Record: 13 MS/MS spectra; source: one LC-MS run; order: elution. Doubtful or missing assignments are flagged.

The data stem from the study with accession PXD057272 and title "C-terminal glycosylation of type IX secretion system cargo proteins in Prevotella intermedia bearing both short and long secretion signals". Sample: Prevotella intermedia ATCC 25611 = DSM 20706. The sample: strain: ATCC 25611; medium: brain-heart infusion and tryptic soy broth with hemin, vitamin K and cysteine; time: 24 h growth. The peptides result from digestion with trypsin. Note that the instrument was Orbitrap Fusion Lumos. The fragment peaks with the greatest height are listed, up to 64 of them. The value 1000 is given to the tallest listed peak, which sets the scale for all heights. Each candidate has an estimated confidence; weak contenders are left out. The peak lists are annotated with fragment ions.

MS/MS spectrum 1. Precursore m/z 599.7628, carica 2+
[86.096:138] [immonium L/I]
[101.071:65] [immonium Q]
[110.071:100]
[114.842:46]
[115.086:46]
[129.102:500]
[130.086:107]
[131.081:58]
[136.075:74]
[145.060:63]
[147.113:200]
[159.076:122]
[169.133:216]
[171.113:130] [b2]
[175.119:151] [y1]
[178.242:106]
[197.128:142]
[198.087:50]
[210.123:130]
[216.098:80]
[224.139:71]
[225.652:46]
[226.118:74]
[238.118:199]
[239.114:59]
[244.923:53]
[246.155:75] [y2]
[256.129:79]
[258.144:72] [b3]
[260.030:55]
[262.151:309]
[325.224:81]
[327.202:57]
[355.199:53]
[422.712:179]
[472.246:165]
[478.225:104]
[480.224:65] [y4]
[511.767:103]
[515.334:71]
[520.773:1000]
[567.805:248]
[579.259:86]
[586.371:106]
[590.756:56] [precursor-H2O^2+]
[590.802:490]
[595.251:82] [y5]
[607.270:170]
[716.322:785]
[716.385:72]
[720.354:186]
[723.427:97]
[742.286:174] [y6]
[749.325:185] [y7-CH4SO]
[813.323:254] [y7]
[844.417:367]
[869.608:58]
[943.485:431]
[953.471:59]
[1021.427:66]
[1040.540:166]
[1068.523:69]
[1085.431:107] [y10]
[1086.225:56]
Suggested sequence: IGSQAM(+15.99)DAM(+31.99)AR
ID confidence: toss-up, 40%

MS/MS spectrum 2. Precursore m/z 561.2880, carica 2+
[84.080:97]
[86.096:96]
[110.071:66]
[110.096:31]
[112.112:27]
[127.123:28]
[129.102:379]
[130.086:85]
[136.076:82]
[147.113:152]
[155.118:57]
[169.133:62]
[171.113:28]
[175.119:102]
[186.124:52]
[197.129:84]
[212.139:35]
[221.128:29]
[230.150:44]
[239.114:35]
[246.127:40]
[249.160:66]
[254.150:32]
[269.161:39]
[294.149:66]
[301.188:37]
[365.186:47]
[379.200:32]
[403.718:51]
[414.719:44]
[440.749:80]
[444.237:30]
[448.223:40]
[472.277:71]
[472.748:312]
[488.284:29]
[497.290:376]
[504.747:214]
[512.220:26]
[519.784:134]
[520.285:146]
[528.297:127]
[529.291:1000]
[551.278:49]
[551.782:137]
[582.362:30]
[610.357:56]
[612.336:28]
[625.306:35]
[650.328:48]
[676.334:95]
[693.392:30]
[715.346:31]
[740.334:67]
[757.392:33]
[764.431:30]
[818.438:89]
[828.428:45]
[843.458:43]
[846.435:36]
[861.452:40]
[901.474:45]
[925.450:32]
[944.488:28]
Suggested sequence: unassigned

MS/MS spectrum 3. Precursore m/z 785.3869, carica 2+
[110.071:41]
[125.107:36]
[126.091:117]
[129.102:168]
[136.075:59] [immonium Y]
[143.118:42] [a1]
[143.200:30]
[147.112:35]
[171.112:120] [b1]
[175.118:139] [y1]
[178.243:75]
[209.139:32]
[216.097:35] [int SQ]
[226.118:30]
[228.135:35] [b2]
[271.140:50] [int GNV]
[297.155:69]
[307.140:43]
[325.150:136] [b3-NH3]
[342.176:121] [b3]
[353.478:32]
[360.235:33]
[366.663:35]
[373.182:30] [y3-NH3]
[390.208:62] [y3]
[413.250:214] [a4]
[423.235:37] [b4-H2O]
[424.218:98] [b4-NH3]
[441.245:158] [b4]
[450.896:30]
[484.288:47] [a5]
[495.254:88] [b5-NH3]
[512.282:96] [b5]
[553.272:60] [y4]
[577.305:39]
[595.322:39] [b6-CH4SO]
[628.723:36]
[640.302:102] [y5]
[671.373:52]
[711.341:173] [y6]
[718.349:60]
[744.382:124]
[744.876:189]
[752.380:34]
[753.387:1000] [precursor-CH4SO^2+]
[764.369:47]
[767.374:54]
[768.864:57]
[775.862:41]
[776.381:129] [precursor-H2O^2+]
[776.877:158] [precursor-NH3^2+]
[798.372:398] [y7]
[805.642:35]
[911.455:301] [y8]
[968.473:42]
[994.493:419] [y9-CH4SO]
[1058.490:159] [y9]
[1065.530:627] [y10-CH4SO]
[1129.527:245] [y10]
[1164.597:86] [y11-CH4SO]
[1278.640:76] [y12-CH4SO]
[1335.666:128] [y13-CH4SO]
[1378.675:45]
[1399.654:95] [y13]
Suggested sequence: (+42.01)-KGNVAM(+15.99)LSASYSQR
ID confidence: very likely, 85%
Residues the ladder does not order: S12-Q13

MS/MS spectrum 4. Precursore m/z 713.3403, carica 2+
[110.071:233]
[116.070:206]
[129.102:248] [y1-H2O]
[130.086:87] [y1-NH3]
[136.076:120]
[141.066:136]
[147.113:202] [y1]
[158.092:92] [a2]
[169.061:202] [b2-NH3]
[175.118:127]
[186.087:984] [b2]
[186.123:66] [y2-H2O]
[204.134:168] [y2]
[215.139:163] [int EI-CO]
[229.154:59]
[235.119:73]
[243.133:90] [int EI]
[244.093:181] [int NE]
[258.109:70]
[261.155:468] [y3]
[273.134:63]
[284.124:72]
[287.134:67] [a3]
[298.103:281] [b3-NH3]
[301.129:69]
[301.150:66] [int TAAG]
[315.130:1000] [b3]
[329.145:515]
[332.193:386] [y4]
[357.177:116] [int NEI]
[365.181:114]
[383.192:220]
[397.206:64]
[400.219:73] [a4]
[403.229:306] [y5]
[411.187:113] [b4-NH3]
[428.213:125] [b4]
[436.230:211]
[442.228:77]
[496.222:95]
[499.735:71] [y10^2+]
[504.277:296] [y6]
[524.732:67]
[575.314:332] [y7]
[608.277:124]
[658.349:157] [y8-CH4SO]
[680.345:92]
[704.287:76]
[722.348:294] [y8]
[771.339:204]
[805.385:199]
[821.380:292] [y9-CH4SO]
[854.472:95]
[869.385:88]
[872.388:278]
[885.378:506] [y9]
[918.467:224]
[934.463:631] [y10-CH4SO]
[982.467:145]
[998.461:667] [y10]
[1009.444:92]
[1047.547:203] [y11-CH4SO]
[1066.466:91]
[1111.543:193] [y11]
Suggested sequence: ANEILM(+31.99)M(+15.99)ATAAGGK
ID confidence: very likely, 90%
Residues the ladder does not order: A1-N2

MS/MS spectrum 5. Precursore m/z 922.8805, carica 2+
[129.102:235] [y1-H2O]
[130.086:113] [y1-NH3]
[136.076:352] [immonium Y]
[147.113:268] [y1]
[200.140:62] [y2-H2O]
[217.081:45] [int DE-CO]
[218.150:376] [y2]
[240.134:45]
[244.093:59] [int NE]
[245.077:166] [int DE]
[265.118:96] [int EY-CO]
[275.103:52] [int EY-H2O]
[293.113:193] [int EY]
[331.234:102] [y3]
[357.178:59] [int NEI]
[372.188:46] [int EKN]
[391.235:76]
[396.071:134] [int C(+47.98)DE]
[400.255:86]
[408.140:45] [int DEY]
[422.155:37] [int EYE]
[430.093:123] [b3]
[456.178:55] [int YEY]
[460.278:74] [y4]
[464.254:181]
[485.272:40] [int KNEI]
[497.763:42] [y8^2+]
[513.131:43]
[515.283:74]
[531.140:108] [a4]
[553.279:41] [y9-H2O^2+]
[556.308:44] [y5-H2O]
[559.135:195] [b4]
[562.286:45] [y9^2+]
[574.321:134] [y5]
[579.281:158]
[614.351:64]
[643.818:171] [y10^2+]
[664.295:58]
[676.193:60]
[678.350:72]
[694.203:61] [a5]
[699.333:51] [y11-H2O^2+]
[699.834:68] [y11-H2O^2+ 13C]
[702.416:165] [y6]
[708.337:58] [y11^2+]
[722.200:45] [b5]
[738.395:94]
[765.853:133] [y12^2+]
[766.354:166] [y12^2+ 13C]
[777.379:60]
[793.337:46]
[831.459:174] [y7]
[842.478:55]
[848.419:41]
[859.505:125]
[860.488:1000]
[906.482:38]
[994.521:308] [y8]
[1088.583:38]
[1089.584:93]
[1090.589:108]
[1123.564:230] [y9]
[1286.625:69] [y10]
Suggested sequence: YC(+47.98)DEYEYEKNEIAK
ID confidence: very likely, 90%
Residues the ladder does not order: Y1-C2

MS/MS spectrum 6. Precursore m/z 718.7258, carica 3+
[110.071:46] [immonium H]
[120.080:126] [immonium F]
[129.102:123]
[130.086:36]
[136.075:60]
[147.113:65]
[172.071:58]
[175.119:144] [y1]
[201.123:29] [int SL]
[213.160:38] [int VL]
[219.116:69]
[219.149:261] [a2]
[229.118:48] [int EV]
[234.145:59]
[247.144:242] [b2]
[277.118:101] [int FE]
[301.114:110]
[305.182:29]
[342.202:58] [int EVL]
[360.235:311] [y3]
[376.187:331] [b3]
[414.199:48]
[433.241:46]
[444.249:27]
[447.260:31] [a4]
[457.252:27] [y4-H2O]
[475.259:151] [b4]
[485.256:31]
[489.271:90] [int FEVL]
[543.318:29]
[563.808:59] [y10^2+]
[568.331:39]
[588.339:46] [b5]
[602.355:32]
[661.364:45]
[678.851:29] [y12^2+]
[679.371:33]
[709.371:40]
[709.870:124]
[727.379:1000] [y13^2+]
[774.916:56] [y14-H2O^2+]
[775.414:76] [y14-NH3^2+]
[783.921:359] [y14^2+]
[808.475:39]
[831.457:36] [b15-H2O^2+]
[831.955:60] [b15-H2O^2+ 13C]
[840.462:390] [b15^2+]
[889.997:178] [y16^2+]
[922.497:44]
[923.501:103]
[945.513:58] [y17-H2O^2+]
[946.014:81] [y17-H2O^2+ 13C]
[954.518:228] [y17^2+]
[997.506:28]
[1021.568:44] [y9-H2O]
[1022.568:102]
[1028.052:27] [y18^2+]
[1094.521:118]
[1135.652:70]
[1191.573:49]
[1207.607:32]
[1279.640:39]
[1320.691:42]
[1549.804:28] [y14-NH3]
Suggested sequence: VFEVLLPTESHASLRN(+0.98)GKR
ID confidence: very likely, 85%
Taxon: Prevotella intermedia; Residues the ladder does not order: T8-E9, S10-R15, G17-K18

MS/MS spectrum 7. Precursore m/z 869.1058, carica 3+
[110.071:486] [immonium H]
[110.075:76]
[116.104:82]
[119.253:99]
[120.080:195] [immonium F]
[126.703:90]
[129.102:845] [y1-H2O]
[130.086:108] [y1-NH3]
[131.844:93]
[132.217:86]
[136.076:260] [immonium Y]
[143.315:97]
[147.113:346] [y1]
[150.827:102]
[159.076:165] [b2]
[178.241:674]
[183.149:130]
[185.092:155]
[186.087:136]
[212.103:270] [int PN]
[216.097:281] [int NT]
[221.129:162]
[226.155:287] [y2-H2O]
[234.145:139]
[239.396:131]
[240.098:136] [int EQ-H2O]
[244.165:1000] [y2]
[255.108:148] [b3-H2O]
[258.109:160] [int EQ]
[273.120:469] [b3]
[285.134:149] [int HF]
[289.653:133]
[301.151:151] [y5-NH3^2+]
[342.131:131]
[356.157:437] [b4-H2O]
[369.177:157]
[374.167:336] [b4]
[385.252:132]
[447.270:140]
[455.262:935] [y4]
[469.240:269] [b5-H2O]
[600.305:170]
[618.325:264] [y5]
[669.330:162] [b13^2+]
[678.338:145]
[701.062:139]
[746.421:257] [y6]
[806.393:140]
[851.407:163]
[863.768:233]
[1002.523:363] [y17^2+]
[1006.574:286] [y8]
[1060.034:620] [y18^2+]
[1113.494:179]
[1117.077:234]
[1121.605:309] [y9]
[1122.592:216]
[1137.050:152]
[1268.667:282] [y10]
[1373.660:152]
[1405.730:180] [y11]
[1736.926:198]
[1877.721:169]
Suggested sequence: TGNTLN(+0.98)GKGVEQHFDFIKYPNPK
ID confidence: very likely, 90%
Residues the ladder does not order: T1-G2, G7-Q12, F16-I17, P20-N21

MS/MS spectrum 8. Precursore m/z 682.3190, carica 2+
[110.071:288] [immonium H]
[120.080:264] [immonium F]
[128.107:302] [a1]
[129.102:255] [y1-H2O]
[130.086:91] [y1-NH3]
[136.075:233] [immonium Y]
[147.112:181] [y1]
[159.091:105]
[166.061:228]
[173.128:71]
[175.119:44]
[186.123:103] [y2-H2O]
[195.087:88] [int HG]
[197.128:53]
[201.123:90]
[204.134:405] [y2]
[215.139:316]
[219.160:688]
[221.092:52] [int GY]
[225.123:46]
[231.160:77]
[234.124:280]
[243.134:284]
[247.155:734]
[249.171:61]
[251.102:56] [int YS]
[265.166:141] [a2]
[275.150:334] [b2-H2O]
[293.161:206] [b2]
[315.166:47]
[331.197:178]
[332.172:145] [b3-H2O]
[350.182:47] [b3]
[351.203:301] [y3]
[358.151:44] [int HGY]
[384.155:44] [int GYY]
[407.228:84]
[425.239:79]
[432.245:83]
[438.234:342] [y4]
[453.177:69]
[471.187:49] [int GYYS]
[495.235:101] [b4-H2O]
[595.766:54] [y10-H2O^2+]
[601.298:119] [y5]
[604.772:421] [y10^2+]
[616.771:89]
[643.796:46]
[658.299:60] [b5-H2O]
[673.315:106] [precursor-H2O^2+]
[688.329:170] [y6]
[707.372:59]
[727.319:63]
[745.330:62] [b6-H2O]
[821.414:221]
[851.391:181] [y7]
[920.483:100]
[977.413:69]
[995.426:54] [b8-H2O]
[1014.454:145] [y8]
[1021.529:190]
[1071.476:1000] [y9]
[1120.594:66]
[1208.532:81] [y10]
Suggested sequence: (+42.01)-IHGYYSYSFGK
ID confidence: very likely, 85%
Residues the ladder does not order: none

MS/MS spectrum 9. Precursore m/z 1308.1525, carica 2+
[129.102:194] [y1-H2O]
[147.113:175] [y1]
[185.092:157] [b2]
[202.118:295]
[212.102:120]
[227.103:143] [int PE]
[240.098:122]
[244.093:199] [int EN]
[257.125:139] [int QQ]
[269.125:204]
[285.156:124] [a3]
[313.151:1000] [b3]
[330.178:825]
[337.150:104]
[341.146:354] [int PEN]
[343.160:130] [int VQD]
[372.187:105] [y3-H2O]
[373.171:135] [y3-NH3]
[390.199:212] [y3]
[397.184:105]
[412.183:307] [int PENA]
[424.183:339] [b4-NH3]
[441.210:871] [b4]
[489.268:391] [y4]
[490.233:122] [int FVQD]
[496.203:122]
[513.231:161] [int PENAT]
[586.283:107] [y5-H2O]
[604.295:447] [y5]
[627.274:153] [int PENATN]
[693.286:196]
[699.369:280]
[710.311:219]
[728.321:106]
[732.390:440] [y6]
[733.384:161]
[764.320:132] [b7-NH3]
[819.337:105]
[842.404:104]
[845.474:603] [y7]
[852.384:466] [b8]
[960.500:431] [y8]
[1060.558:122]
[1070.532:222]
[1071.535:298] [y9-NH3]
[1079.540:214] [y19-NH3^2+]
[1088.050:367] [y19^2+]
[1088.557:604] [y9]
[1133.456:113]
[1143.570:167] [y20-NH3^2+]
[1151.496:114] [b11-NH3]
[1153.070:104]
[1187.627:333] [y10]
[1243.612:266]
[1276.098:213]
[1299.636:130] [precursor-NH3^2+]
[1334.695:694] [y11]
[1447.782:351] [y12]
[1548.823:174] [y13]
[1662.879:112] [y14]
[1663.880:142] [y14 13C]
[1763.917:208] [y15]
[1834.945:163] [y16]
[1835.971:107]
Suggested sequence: (+26.02)-TGQQPENATNTIFVQDIKDVQDK
ID confidence: likely, 70%

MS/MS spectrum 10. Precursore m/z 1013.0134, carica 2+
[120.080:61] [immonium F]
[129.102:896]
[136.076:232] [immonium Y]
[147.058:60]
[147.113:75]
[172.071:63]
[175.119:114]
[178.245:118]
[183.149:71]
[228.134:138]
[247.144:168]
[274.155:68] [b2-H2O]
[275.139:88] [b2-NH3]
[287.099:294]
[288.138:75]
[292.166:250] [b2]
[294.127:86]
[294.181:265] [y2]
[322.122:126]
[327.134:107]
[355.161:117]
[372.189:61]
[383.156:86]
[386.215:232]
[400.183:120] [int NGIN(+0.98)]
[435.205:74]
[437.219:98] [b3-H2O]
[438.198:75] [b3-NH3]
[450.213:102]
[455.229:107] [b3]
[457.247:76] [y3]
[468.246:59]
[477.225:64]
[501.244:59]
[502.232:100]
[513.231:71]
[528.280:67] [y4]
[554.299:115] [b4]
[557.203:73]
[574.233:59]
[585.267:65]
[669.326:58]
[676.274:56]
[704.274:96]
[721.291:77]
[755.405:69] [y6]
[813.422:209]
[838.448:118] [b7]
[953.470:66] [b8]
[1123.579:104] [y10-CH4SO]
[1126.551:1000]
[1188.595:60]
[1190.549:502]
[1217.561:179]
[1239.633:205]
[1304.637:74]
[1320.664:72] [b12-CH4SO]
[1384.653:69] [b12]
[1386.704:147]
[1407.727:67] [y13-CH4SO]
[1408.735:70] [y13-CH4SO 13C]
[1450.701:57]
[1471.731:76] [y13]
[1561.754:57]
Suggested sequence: KYYVNGIN(+0.98)GM(+15.99)LNIAYKF
ID confidence: toss-up, 50%
Next best: KYYVN(+0.98)GINGM(+15.99)LNIAYKF (toss-up, 45%)

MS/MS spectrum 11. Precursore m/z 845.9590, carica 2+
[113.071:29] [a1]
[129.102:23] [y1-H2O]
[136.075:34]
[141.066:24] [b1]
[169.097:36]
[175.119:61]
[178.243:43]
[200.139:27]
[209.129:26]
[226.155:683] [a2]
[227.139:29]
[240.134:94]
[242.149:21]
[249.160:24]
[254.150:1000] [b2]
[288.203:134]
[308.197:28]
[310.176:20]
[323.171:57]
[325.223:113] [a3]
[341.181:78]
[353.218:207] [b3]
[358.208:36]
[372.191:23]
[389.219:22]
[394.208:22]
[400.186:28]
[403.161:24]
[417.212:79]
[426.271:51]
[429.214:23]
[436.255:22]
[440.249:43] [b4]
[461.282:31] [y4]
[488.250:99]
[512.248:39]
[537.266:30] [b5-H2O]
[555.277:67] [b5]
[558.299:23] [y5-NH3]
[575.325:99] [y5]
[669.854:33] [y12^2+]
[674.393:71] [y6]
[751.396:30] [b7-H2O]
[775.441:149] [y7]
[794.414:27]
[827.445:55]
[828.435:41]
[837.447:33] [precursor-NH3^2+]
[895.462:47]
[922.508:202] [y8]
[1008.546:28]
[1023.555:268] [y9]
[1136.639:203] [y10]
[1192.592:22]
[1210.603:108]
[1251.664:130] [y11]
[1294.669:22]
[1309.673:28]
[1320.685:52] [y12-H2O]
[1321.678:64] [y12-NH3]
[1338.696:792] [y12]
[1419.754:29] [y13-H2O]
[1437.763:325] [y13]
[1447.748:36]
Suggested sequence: (+26.02)-NLVSDLTFTVNTGRK
ID confidence: toss-up, 45%
Next best: (+26.02)-NIVSDLTFTVNTGRK (toss-up, 45%)

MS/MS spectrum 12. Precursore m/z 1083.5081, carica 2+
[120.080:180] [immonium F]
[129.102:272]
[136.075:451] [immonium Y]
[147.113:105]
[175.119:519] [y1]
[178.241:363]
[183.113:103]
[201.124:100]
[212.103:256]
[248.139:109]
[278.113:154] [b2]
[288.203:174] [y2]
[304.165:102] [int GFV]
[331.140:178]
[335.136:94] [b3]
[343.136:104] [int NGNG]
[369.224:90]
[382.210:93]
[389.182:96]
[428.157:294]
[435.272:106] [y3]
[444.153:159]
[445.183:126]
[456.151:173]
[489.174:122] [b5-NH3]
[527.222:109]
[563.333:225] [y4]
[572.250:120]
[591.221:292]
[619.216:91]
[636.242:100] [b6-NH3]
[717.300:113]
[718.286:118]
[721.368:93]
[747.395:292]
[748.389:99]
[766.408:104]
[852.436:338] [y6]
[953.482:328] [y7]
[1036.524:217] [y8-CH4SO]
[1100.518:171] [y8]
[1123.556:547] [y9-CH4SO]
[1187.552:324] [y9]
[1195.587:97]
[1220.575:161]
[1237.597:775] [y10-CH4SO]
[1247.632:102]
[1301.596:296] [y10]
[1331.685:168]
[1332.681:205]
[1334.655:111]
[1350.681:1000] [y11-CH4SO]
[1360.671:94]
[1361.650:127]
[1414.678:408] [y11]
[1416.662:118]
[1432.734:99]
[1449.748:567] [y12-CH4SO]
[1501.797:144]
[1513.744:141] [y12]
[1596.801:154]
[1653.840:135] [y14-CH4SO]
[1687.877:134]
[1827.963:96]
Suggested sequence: YNGNGFVLNSM(+15.99)TSW(+15.99)QFLR
ID confidence: likely, 75%

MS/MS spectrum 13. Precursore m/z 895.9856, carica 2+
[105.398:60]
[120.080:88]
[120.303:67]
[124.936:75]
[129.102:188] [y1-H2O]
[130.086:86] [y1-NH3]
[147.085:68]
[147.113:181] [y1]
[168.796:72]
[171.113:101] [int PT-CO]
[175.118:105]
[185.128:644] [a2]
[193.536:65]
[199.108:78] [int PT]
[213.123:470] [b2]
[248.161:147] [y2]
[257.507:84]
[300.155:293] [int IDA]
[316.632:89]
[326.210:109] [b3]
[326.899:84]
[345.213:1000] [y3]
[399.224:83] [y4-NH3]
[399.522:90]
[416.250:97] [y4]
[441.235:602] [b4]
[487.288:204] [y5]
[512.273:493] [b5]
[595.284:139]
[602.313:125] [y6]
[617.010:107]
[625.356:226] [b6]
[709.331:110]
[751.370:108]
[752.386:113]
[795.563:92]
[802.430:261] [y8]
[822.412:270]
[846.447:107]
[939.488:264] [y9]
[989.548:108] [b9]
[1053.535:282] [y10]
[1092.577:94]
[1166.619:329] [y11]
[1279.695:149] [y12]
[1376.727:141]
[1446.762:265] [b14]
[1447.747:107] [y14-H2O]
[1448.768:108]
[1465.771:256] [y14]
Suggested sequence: (+42.01)-GIIDAILNHSIDAAPTK
ID confidence: very likely, 90%
Taxon: Prevotella intermedia; Residues the ladder does not order: G1-I2, S10-I11